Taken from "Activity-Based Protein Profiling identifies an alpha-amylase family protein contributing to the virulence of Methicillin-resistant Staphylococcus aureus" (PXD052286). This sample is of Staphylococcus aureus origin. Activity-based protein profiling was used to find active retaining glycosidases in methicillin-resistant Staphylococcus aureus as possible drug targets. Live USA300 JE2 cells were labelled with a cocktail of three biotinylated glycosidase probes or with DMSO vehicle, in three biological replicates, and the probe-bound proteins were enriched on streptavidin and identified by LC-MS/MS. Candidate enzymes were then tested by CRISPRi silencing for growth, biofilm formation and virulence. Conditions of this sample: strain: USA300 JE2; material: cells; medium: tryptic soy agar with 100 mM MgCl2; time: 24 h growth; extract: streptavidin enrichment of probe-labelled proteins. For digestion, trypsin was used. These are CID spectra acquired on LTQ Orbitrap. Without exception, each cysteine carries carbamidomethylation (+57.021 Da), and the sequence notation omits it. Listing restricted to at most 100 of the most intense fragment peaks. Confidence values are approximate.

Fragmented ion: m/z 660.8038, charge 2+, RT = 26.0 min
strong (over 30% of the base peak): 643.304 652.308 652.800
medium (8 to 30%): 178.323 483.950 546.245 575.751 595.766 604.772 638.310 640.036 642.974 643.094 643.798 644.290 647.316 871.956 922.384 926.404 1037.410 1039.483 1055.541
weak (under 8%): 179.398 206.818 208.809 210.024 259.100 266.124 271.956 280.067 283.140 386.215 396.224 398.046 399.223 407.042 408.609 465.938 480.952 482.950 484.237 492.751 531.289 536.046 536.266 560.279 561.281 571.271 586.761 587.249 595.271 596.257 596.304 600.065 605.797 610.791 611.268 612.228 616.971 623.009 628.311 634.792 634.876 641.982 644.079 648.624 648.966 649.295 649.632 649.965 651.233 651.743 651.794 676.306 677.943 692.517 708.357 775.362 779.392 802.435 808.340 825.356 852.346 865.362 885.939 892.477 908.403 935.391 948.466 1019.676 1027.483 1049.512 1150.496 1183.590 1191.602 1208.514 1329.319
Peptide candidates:
1. VALDGGFDCPNR (very likely, 90%)
Theoretical neutral mass: 1319.5928 Da
Error: +0.2 ppm
Bond coverage: 8 of 11
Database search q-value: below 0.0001
Peak annotations: y(3) +PNR = 386.215 | y(4) +C = 546.245 | y(6) +FD = 808.340 | y(7) +G = 865.362 | y(8) +G = 922.384 | y(9) +D = 1037.410 | y(10) +L = 1150.496 | y(10) 2+ = 575.751 | y(11) 2+ +A = 611.268 | b(4) = 399.223 | b(8) = 775.362 | b(9) +C = 935.391 | p-H2O 2+ = 651.794